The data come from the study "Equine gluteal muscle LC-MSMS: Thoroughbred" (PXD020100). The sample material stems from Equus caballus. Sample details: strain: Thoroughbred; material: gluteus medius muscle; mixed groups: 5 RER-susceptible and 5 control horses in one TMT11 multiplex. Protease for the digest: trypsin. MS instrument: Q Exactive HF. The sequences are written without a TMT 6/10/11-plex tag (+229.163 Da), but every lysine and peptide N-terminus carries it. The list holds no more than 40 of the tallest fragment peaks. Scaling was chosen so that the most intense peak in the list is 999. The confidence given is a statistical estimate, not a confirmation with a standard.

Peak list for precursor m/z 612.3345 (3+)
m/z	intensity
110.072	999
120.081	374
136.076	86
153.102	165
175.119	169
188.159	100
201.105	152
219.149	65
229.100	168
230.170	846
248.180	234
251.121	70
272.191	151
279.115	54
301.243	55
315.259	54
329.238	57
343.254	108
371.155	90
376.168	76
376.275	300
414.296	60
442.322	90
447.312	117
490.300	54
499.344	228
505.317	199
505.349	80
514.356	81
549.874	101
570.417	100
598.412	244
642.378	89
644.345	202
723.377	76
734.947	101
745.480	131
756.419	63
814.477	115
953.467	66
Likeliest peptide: LVGVFHTEYGTLNR
Reliability: firm, 99%
Molecular formula: C81[13C]4H132N21[15N]O23
Share of listed intensity explained: 54%
From protein: Nipsnap homolog 3B (NIPSNAP3A, A0A9L0T788)
Identified fragments: 175.119 (y1), 723.377 (y6), 953.467 (y8), 343.254 (b1), 442.322 (b2), 499.344 (b3), 598.412 (b4), 745.480 (b5), 315.259 (a1), 570.417 (a4), 110.072 (imm(H)), 120.081 (imm(F)), 136.076 (imm(Y)), 230.170 (tag ion)